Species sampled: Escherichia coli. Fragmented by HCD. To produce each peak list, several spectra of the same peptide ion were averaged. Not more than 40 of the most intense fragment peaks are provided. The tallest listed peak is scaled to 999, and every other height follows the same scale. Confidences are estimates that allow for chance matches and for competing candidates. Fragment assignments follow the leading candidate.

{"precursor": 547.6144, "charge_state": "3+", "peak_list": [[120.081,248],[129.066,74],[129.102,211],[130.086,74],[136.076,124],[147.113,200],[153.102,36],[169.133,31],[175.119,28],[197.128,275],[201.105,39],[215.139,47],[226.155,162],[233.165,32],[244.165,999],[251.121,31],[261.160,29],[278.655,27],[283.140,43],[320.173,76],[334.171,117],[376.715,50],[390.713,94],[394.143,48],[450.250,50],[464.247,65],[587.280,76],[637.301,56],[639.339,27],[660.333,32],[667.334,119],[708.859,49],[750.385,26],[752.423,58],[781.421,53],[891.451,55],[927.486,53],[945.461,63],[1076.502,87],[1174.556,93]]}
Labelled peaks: 147.113 (y1), 244.165 (y2), 637.301 (y5), 750.385 (y6), 660.333 (y11++), 708.859 (y12++), 891.451 (b8), 129.102 (y1-H2O), 130.086 (y1-NH3), 226.155 (y2-H2O), 197.128 (a2), 233.165 (internal LF-CO), 261.160 (internal LF), 283.140 (internal PGQ), 394.143 (internal FMD), 667.334 (internal PMRPGQ), 120.081 (immonium F)
Suggested sequence: E(pyro)IPMRPGQLFMDPK [0.90]
PTMs: cyclisation to pyroglutamate on E1; Bonds covered: 6 of 13; Residues the ladder does not order: E1-I2, M4-Q8, F10-D12